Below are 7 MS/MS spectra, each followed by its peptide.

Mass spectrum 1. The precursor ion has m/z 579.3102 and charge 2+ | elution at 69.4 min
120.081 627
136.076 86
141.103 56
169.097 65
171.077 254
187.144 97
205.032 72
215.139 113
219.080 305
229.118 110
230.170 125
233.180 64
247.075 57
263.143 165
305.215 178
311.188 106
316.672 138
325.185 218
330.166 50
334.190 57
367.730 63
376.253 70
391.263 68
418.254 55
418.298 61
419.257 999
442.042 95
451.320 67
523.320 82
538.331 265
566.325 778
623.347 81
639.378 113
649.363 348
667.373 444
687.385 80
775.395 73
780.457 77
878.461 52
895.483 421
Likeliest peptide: (+304.21)-NFTLDMI [almost certain]
Formula: C46[13C]7H85N9[15N]2O15S
From protein: RNA-binding protein RO60 (RO60, P10155)
Peak identities: 120.081 is immonium F; 187.144 is int TL-CO; 215.139 is int TL; 219.080 is int DM-CO; 229.118 is int LD; 247.075 is int DM; 263.143 is y(2); 305.215 is tag ion; 330.166 is int TLD; 391.263 is a(1); 419.257 is b(1); 538.331 is a(2); 566.325 is b(2); 639.378 is a(3); 649.363 is b(3)-H2O; 667.373 is b(3); 780.457 is b(4); 878.461 is b(5)-NH3; 895.483 is b(5)

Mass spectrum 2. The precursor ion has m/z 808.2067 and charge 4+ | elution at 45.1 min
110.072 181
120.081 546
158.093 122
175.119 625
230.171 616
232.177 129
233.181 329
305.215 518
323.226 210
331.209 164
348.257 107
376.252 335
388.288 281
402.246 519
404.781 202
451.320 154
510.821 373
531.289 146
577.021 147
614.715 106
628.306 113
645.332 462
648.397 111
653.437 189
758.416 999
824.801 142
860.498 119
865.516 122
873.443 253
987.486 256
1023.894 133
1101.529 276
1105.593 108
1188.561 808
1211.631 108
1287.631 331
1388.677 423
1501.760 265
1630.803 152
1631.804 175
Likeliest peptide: (+304.21)-AK(+304.21)PDFK(+304.21)ELTVSNNDINEAGVR [almost certain]
Formula: C123[13C]21H236N32[15N]6O44
From protein: Ribonuclease inhibitor (RNH1, P13489)
Peak identities: 120.081 is immonium F; 158.093 is y(1)-NH3; 175.119 is y(1); 305.215 is tag ion; 331.209 is y(3); 348.257 is a(1); 376.252 is b(1); 402.246 is y(4); 404.781 is b(2)^2+; 510.821 is b(4)^2+; 531.289 is y(5); 577.021 is b(7)^3+; 614.715 is b(8)^3+; 628.306 is y(6)-NH3; 645.332 is y(6); 648.397 is b(9)^3+; 758.416 is y(7); 824.801 is b(14)^3+; 873.443 is y(8); 987.486 is y(9); 1101.529 is y(10); 1105.593 is y(17)^2+; 1188.561 is y(11); 1211.631 is y(19)^2+; 1287.631 is y(12); 1388.677 is y(13); 1501.760 is y(14); 1630.803 is y(15); 1631.804 is y(15) M+1

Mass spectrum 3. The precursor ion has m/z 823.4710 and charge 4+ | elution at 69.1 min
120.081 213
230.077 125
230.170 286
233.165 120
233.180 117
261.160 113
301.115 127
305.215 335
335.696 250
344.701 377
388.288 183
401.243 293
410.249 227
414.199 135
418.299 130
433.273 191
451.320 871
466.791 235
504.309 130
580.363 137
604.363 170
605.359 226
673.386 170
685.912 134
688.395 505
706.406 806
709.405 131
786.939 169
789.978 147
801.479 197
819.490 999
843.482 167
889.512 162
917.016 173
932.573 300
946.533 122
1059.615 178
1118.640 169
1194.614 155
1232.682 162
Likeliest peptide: (+304.21)-QATTIIADNIIFLSDQTK(+304.21)EK(+304.21)E [almost certain]
Formula: C128[13C]21H247N29[15N]6O46
From protein: Single-stranded DNA-binding protein, mitochondrial (SSBP1, Q04837)
Peak identities: 120.081 is immonium F; 230.077 is int DN; 233.165 is int IF-CO; 261.160 is int IF; 301.115 is int ADN; 305.215 is tag ion; 414.199 is int IADN; 433.273 is b(1); 504.309 is b(2); 580.363 is y(2); 605.359 is b(3); 685.912 is y(6)^2+; 688.395 is b(4)-H2O; 706.406 is b(4); 709.405 is y(3); 786.939 is y(8)^2+; 801.479 is b(5)-H2O; 819.490 is b(5); 843.482 is y(9)^2+; 917.016 is y(10)^2+; 932.573 is b(6); 1118.640 is b(8); 1232.682 is b(9)

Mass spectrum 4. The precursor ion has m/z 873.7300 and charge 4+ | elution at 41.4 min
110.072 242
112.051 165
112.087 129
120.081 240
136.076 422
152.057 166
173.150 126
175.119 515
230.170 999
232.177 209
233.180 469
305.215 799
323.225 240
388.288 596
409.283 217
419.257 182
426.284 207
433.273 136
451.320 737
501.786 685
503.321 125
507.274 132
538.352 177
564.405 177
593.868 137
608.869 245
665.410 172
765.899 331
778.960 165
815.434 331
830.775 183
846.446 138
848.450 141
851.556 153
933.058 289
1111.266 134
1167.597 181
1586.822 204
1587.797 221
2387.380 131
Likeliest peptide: (+304.21)-NK(+304.21)PGPNIESGNEDDDASFK(+304.21)IK(+304.21) [highly likely]
Formula: C128[13C]28H251N31[15N]8O49
From protein: Eukaryotic translation initiation factor 5B (EIF5B, O60841)
Peak identities: 120.081 is immonium F; 305.215 is tag ion; 419.257 is b(1); 426.284 is b(2)^2+; 451.320 is y(1); 503.321 is b(4)^2+; 564.405 is y(2); 608.869 is b(6)^2+; 665.410 is b(7)^2+; 851.556 is b(2)

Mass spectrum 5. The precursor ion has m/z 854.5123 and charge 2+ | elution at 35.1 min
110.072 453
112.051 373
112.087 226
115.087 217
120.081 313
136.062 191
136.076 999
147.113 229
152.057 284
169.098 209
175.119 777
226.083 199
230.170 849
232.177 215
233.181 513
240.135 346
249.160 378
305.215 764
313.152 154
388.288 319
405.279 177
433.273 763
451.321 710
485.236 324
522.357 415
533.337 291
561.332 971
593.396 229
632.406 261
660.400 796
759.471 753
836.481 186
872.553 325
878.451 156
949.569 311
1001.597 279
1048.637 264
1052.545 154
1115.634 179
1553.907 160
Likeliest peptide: (+304.21)-QQVVLENAAK(+304.21) [almost certain]
Formula: C63[13C]14H132N16[15N]4O22
From protein: Exosome complex component 10 (EXOSC10, Q01780)
Peak identities: 305.215 is tag ion; 405.279 is a(1); 433.273 is b(1); 451.321 is y(1); 522.357 is y(2); 533.337 is a(2); 561.332 is b(2); 593.396 is y(3); 632.406 is a(3); 660.400 is b(3); 759.471 is b(4); 836.481 is y(5); 872.553 is b(5); 949.569 is y(6); 1001.597 is b(6); 1048.637 is y(7); 1115.634 is b(7)

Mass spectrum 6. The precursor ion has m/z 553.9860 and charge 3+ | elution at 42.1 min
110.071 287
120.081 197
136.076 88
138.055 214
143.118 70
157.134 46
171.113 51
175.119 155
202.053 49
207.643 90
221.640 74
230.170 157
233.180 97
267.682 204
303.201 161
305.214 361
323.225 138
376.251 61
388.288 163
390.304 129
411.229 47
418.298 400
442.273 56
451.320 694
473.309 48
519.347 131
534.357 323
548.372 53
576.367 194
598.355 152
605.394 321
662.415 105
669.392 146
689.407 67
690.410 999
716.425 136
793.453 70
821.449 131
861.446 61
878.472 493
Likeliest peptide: (+304.21)-ITGNMGLAM(+15.99)K(+304.21) [almost certain]
Formula: C59[13C]14H128N14[15N]4O20S2
From protein: Sterol carrier protein 2 (SCP2, P22307)
Peak identities: 143.118 is int GL-CO; 171.113 is int GL; 305.214 is tag ion; 390.304 is a(1); 418.298 is b(1); 451.320 is y(1); 519.347 is b(2); 534.357 is y(2)-CH4SO; 548.372 is a(3); 576.367 is b(3); 598.355 is y(2); 605.394 is y(3)-CH4SO; 662.415 is a(4); 669.392 is y(3); 690.410 is b(4); 793.453 is a(5); 821.449 is b(5); 861.446 is b(6)-NH3; 878.472 is b(6)

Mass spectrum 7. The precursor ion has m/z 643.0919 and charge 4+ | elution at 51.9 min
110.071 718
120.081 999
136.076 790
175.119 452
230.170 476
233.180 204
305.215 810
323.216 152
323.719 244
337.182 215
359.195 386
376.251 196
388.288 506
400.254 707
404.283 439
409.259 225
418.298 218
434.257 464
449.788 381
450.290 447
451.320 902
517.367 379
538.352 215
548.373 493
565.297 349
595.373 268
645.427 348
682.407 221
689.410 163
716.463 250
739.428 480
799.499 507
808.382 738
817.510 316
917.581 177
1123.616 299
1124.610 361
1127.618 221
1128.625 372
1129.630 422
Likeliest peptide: (+304.21)-EMQDLSEFCSDK(+304.21)PK(+304.21) [highly likely]
Formula: C93[13C]21H184N20[15N]6O35S2
From protein: PAT complex subunit CCDC47 (CCDC47, Q96A33)
Peak identities: 120.081 is immonium F; 305.215 is tag ion; 434.257 is b(1); 451.320 is y(1); 548.373 is y(2); 565.297 is b(2); 808.382 is b(4)

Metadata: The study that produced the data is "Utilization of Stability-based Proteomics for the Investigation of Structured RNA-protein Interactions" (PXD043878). Sample source (organism): Homo sapiens. The sample: strain: LNCaP; material: nuclear lysate. The proteins had been digested by trypsin. Mass spectrometer Orbitrap Exploris 480, fragmentation HCD.